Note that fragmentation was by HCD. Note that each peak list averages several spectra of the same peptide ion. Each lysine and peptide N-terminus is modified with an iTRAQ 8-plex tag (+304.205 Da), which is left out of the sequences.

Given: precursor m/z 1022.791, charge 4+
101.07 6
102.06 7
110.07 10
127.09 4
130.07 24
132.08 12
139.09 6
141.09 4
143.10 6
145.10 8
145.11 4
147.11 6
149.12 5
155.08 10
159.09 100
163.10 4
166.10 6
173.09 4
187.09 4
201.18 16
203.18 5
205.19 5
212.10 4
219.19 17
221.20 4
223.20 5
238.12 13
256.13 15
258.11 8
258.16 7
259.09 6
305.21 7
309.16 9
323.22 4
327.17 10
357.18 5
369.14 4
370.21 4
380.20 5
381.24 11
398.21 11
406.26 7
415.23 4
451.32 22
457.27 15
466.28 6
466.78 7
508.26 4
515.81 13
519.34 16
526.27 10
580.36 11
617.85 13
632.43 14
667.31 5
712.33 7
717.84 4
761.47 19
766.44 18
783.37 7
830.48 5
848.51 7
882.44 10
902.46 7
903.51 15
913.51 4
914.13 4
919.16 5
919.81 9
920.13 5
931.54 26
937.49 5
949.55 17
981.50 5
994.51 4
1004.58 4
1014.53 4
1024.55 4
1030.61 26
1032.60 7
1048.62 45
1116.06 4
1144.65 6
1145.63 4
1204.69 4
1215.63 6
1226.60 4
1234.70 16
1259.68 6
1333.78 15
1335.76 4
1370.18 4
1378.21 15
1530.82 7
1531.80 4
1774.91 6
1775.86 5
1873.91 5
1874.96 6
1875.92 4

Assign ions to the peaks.
y1	451.32
y2	580.36
y3	766.44
y4	903.51
y6	1144.65
y7	1259.68
y10	1530.82
y12	1774.91
y13^2	937.49
y23^2	1378.21
y23^3	919.16
b1	406.26
b2	519.34
b3	632.43
b4	761.47
b5	848.51
b6	949.55
b7	1048.62
b8	1234.70
b9	1333.78
y5-17	1014.53
b5-18	830.48
b6-18	931.54
b7-18	1030.61
internal PG-28	127.09
internal TA-28	145.10
internal PG	155.08
internal TA	173.09
internal PGT-18	238.12
internal PGT	256.13
internal GEA	258.11
internal PGTA	327.17
internal DLQ	357.18
internal PGTAA	398.21
internal PGTAAQ	526.27
immonium Q	101.07
immonium E	102.06
immonium H	110.07
immonium W	159.09
whole tag	305.21
y6 isotope	1145.63
y10 isotope	1531.80

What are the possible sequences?
TLLESTVWVPGTAAQGEAVVEDSALDLQHWEK (confidence 0.99)

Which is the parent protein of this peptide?
Protein SseB (sseB, P0AFZ1), residues 28 to 59.

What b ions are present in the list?
b1, b2, b3, b4, b5, b6, b7, b8 and b9.

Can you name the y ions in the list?
y1, y2, y3, y4, y6, y7, y10, y12, y13 and y23.

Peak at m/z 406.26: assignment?
The peak at m/z 406.26 is the ion b1, which here means the first residue (T), charge 1+.